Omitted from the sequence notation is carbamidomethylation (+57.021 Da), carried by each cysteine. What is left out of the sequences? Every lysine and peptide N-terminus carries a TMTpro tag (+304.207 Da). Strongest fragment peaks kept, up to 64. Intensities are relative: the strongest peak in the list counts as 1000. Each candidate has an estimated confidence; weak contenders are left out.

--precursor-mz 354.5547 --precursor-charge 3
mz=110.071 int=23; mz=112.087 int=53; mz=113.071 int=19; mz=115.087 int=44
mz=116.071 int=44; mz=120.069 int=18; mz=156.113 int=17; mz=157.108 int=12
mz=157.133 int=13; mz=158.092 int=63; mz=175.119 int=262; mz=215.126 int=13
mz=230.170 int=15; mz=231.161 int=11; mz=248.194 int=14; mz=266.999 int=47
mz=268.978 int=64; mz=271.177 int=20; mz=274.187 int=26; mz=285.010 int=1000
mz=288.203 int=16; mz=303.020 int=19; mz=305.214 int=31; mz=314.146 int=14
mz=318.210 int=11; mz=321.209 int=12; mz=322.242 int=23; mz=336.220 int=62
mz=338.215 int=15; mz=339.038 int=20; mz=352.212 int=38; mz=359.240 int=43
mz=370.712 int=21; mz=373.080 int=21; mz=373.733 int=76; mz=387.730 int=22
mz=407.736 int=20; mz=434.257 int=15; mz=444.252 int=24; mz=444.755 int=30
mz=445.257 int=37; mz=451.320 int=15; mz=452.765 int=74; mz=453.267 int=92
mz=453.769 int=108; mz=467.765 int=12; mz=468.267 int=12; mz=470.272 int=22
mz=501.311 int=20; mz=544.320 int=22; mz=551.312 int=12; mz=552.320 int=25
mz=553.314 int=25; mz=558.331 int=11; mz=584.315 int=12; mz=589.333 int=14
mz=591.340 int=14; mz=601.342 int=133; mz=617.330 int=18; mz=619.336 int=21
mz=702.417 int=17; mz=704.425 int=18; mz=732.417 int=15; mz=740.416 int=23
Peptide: RGGQALR
Confidence in the match: 99%
PTMs: only the fixed ones; Elemental formula: C38[13C]7H81N15[15N]2O12; Matched intensity: 26%; Bond coverage: 5 of 6; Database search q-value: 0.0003; Measured neutral mass: 1060.642 Da
Fragment ions:
ion	m/z
y1	175.119
y2	288.203
y3	359.240
y5	544.320
y6	601.342
b1 2+	231.161
b4 2+	352.212
b5 2+	387.730
y1-H2O	157.108
y1-NH3	158.092
y2-NH3	271.177
y4-NH3	470.272
y6-NH3	584.315
b2-NH3	501.311
b3-NH3	558.331
internal-GGQA	314.146
immonium R-NH3	112.087
tag ion	305.214

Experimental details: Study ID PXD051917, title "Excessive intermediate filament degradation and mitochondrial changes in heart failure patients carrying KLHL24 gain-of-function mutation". The sample under study is from Homo sapiens. The proteins underwent trypsin digestion. MS2 spectra: HCD, acquired on Orbitrap Exploris 480.